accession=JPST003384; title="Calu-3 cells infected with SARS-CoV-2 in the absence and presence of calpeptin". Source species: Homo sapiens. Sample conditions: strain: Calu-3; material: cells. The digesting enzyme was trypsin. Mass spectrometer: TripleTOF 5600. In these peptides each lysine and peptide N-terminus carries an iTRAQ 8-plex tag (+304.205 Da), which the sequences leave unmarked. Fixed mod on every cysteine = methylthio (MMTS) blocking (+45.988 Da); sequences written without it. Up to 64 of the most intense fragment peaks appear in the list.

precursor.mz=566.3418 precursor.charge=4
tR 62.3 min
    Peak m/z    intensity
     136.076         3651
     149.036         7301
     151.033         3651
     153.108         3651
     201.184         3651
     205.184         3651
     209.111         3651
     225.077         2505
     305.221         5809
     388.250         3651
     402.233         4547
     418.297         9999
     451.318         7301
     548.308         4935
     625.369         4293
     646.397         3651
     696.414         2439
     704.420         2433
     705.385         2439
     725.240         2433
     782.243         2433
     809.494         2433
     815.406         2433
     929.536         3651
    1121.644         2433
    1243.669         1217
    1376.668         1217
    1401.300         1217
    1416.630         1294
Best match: ILDPEGLALGAVIASSK
Reliability: 90%
Monoisotopic mass: 2261.3456 Da; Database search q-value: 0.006; Precursor neutral mass: 2261.338 Da; Order taken from the database: L2-D3, P4-G6, L7-V12, A14-S16
Peak assignments:
418.297,b1
451.318,y1
646.397,b3
929.536,b6
696.414,y4
809.494,y5